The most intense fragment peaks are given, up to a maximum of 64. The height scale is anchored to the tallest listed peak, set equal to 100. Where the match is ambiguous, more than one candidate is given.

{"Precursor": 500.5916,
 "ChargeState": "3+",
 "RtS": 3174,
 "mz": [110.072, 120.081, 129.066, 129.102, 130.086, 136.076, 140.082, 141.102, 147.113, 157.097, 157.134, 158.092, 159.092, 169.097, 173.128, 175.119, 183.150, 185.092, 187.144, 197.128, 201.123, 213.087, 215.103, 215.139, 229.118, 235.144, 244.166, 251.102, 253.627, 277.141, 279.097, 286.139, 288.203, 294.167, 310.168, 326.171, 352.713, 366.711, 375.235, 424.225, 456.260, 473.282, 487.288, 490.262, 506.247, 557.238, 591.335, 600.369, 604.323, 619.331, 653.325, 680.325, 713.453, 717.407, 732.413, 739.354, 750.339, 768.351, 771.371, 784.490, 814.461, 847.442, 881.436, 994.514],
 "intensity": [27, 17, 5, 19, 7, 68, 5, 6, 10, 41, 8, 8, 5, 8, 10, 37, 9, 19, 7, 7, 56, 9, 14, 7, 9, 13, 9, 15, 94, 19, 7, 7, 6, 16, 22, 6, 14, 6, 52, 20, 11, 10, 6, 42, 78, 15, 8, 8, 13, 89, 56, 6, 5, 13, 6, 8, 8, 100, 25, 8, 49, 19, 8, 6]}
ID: HRPDLIDYDSLR (prob. 99%)
Precursor error: +0.1 ppm; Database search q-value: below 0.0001; Source protein: Actinin alpha 4 (actn4, A0A8C4H958); Location: 203-214; Organism: Dicentrarchus labrax; Observed mass: 1498.753 Da; Order not fixed by the main ion series: H1-R2, P3-D4
Marked peaks: 110.072: imm(H) | 136.076: imm(Y) | 158.092: y_1-NH3 | 173.128: int. SL-CO | 175.119: y_1 | 185.092: int. PD-CO | 201.123: int. SL | 213.087: int. PD | 229.118: int. DL | 251.102: int. DY-CO | 253.627: b_4^2+ | 277.141: b_2-NH3 | 279.097: int. DY | 288.203: y_2 | 294.167: b_2 | 310.168: b_5^2+ | 326.171: int. PDL | 366.711: b_6^2+ | 375.235: y_3 | 424.225: b_7^2+ | 490.262: y_4 | 506.247: b_4 | 591.335: a_5 | 619.331: b_5 | 653.325: y_5 | 732.413: b_6 | 750.339: y_6-H2O | 768.351: y_6 | 847.442: b_7 | 881.436: y_7 | 994.514: y_8

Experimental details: Taxonomy: Dicentrarchus labrax. The sample: material: liver; time: 85 days of feeding. Proteolysis: trypsin. The peptides were measured on Q Exactive.